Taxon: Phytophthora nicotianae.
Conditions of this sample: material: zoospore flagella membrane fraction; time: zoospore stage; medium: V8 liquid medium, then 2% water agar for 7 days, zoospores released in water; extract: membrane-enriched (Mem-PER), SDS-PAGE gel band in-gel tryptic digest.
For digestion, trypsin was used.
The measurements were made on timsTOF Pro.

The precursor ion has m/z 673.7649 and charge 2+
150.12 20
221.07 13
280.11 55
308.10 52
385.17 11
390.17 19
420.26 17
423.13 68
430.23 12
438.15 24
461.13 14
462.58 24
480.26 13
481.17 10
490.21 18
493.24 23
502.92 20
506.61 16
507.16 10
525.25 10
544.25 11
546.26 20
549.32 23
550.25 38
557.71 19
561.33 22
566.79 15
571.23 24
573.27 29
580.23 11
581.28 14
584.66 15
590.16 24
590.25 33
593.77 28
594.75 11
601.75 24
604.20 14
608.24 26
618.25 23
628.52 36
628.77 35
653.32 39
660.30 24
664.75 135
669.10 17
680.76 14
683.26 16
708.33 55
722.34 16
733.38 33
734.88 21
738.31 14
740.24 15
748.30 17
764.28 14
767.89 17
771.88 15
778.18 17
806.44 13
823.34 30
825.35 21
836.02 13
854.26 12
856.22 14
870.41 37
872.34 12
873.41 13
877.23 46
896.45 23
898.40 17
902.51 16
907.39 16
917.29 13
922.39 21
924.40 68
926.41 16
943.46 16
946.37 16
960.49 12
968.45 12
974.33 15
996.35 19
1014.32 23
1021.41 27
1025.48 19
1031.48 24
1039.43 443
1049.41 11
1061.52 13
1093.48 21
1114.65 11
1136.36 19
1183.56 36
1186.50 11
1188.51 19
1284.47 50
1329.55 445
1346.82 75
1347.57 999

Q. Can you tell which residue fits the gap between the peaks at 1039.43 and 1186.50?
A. The residue matching the gap of 147.07 is phenylalanine (F), residue mass 147.07.

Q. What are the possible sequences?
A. C(cam)FDTDYDGPEK, probability 99%

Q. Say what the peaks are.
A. 280.11 [a2], 308.10 [b2], 423.13 [b3], 430.23 [y4], 664.75 [precursor-H2O++], 708.33 [y6], 823.34 [y7], 917.29 [b7], 924.40 [y8], 974.33 [b8], 1021.41 [y9-H2O], 1039.43 [y9], 1186.50 [y10]